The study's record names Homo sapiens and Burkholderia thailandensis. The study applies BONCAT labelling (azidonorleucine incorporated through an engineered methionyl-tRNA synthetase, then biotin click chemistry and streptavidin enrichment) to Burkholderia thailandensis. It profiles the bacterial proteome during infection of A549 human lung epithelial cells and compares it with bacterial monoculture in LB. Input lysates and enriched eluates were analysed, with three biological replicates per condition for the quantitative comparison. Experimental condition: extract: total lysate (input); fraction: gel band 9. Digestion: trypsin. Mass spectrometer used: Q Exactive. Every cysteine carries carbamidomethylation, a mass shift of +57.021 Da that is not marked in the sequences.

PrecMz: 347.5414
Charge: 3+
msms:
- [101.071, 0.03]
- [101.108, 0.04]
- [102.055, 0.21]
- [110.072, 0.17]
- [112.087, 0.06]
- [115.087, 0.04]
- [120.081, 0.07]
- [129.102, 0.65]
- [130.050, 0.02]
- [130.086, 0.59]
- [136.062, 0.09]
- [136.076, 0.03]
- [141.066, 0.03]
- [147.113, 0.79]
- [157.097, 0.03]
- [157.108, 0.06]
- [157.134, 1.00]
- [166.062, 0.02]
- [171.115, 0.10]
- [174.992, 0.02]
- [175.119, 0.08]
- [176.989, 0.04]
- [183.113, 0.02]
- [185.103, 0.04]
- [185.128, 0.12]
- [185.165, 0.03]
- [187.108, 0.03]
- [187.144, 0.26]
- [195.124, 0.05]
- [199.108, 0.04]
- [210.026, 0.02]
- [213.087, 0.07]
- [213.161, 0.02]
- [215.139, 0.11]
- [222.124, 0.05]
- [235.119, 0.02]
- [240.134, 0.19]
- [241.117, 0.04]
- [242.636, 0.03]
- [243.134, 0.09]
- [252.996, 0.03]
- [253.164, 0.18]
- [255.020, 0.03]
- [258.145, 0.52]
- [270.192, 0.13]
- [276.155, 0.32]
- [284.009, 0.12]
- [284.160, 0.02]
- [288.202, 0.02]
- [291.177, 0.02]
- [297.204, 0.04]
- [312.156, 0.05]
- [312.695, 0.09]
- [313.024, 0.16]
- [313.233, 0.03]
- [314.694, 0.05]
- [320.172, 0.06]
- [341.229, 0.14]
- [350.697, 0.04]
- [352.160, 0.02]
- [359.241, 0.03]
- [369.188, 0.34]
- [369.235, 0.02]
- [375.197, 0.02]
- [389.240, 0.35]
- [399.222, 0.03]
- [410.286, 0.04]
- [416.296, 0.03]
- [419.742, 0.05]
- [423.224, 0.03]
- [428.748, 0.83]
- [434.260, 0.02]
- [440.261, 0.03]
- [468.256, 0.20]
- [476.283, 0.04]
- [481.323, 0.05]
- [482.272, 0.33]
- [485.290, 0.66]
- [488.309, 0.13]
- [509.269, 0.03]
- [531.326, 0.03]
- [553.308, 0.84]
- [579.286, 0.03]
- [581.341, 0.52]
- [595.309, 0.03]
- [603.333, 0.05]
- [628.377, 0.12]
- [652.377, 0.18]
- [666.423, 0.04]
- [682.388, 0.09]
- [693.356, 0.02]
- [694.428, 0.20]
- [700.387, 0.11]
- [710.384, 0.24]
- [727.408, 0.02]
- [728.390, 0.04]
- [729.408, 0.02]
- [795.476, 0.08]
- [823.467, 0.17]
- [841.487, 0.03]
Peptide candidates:
1) AIRPDVLEK (0.99)
Modified residues: none
Theoretical neutral mass: 1039.6026 Da
Precursor error: -0.2 ppm
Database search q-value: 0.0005
Protein match: Acetoacetyl-CoA reductase (phbB-1, A0AAW9D088)
Position in protein: 193-201
Protein's organism: Burkholderia thailandensis
Precursor neutral mass: 1039.602 Da
Fragment assignments: y1 = 147.113, y2 = 276.155, y3 = 389.240, y3^2+ = 195.124, y4 = 488.309, y5 = 603.333, y6 = 700.387, y6^2+ = 350.697, y7^2+ = 428.748, y8^2+ = 485.290, b2 = 185.128, b3 = 341.229, b5 = 553.308, b6 = 652.377, y1-H2O = 129.102, y1-NH3 = 130.086, y2-H2O = 258.145, y7-H2O^2+ = 419.742, y8-H2O^2+ = 476.283, a2 = 157.134, a3 = 313.233, int(VL-CO) = 185.165, int(PD) = 213.087, int(VL) = 213.161, int(LE-CO) = 215.139, int(LE) = 243.134, int(IR) = 270.192, int(PDV) = 312.156, int(RPD) = 369.188, int(RPDV) = 468.256, int(IRPD) = 482.272, imm. K = 101.108, imm. E = 102.055, imm. R-NH3 = 112.087